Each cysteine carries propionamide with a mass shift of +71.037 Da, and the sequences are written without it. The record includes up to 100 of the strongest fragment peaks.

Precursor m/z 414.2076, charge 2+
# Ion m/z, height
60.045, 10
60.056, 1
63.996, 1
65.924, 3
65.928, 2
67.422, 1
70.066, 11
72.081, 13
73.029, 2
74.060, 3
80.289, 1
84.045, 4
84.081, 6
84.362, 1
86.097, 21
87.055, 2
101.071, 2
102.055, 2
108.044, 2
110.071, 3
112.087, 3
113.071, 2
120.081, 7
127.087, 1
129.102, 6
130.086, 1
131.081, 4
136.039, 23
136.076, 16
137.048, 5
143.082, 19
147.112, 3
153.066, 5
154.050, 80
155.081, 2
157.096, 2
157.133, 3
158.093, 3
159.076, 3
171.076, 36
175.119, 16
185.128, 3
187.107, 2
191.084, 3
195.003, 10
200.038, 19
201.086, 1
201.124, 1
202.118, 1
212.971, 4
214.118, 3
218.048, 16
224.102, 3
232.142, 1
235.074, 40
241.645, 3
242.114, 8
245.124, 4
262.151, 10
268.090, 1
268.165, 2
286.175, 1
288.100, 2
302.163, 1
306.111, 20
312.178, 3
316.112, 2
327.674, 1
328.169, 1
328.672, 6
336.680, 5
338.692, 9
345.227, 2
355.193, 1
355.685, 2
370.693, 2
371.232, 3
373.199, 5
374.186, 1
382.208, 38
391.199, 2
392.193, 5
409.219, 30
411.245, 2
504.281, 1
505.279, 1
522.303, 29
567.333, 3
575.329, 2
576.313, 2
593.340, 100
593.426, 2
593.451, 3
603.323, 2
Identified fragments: {"175.12": "y1", "262.15": "y2", "409.22": "y3", "522.30": "y4", "593.34": "y5", "370.69": "y6++", "235.07": "b2", "306.11": "b3", "158.09": "y1-NH3", "245.12": "y2-NH3", "392.19": "y3-NH3", "505.28": "y4-NH3", "575.33": "y5-H2O", "576.31": "y5-NH3", "338.69": "y6-CH4SO++", "171.08": "b2-CH4SO", "242.11": "b3-CH4SO", "288.10": "b3-H2O", "60.05": "a1", "382.21": "p-CH4SO++", "157.13": "int. AL-CO", "185.13": "int. AL", "86.10": "immonium L/I", "112.09": "immonium R-NH3", "120.08": "immonium F"}
Call: SM[Oxidation]ALFSR - near certain
Mods: oxidation on M2 | Elemental formula: C35H58N10O11S | Calculated monoisotopic mass: 826.4007 Da | Backbone bonds with an ion: 6 of 6 | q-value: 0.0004 | Protein match: Arylacetamide deacetylase (AADAC, Q0P5B7) | Organism: Bos taurus | Order not fixed by the main ion series: none

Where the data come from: The biological material was derived from Bos taurus. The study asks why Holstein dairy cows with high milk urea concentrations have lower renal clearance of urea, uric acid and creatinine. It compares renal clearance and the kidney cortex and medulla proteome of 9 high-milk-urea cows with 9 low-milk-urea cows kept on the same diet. Sample conditions: strain: German Holstein; material: kidney cortex and medulla; medium: total mixed ration, 15% crude protein. The digestion used trypsin. Acquisition was done on Q Exactive HF.